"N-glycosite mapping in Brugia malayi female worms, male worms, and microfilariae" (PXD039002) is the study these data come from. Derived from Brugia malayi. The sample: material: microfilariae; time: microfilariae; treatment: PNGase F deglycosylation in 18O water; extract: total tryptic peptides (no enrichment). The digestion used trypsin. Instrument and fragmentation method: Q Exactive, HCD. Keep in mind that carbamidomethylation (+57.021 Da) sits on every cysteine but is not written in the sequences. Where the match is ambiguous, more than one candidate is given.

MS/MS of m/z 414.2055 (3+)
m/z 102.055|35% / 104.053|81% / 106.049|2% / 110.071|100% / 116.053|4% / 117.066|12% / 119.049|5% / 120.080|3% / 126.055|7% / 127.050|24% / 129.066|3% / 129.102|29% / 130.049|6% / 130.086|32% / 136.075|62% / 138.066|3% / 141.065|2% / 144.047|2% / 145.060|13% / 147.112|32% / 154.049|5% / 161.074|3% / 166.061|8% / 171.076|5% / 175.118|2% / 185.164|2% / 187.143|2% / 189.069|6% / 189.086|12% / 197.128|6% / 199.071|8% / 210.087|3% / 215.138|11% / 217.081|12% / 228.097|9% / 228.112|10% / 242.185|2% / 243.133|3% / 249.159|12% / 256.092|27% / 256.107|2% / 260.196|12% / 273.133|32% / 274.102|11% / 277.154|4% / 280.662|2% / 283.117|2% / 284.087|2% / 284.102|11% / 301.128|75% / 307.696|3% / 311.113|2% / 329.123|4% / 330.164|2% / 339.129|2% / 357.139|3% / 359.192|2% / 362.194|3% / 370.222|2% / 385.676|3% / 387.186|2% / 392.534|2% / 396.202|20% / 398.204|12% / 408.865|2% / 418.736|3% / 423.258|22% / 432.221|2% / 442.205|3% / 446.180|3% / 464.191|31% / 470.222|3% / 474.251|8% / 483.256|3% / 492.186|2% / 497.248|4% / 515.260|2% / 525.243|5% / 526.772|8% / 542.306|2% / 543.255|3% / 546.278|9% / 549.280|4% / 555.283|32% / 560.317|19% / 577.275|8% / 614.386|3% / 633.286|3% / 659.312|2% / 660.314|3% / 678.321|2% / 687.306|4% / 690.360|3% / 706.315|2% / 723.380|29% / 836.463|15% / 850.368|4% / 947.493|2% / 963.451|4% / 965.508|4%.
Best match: MGSEIYHYLK, probability 0.99
PTMs: none; Error: -0.9 ppm; Backbone bonds with an ion: 9 of 9; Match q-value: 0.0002; Order not shown by the fragments: none
What each peak is: 147.11 = y1, 260.20 = y2, 423.26 = y3, 560.32 = y4, 280.66 = y4++, 723.38 = y5, 362.19 = y5++, 836.46 = y6, 418.74 = y6++, 965.51 = y7, 483.26 = y7++, 526.77 = y8++, 555.28 = y9++, 189.07 = b2, 129.10 = y1-H2O, 130.09 = y1-NH3, 242.19 = y2-H2O, 542.31 = y4-H2O, 947.49 = y7-H2O, 474.25 = y7-H2O++, 546.28 = y9-H2O++, 161.07 = a2, 117.07 = int(GS-CO), 127.05 = int(GS-H2O), 145.06 = int(GS), 189.09 = int(SE-CO), 199.07 = int(SE-H2O), 215.14 = int(EI-CO), 217.08 = int(SE), 243.13 = int(EI), 249.16 = int(IY-CO), 256.09 = int(GSE-H2O), 273.13 = int(YH-CO), 274.10 = int(GSE), 277.15 = int(IY), 301.13 = int(YH), 330.16 = int(SEI), 387.19 = int(GSEI), 464.19 = int(YHY), 543.26 = int(EIYH), 577.28 = int(IYHY), 102.06 = immonium E, 104.05 = immonium M, 110.07 = immonium H, 136.08 = immonium Y